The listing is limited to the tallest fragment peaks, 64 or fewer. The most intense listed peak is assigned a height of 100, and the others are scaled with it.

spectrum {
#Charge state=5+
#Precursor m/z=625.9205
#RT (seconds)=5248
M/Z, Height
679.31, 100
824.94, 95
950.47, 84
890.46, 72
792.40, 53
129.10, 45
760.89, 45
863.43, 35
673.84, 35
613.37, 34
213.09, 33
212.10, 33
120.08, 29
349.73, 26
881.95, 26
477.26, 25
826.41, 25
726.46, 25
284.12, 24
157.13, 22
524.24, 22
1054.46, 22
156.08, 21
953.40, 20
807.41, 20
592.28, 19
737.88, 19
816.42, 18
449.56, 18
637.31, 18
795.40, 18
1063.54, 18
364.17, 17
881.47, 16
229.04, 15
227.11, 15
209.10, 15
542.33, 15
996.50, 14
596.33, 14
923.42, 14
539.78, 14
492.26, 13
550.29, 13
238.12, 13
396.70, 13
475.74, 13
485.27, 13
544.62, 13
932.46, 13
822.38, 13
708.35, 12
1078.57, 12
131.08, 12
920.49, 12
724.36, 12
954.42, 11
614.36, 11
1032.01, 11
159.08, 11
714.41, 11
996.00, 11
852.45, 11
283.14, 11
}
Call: KKVADALTNAVAHVDDMPN(deam)ALSALSDLHAH [probable, 90%]
Chemical formula: C134H217N39O45S; Precursor error: +1.6 ppm; Backbone bonds with an ion: 17 of 29; Protein: Hemoglobin subunit alpha (HBA1, P69905); Location: 61-90; Organism: Homo sapiens; Measured neutral mass: 3124.566 Da; Residues the ladder does not order: V3-D5, T8-D16, P18-N19
Ion assignments:
y1 +H: 156.08
y2 +A: 227.11
y3 +H: 364.17
y4 +L: 477.26
y5 +D: 592.28
y6 +S: 679.31
y7 +L: 792.40
y7^2: 396.70
y8 +A: 863.43
y9 +S: 950.47
y9^2: 475.74
y10 +L: 1063.54
y13^2 +PN(deam)A: 673.84
y13^3: 449.56
b2^2 +KK: 129.10
b5 +VAD: 542.33
b6 +A: 613.37
b7 +L: 726.46
b16^2: 824.94
b16^3: 550.29
b17^2 +M: 890.46
b19^2 +PN(deam): 996.50
b20^2 +A: 1032.01
b24^3: 816.42
y2-18: 209.10
y9-18: 932.46
b17-17^2: 881.95
int(SA-28): 131.08
int(SA): 159.08
int(PN(deam)): 213.09
int(PN(deam)A): 284.12

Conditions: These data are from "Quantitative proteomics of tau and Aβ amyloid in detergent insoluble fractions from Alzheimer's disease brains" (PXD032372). The sample was sourced from Homo sapiens. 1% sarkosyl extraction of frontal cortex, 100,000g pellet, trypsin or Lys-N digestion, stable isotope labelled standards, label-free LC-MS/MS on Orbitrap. The sample: material: frontal cortex; clinical group: Alzheimer's disease. Proteins were digested with Lys-N. Instrument used: Orbitrap Eclipse. Fragmentation used: HCD.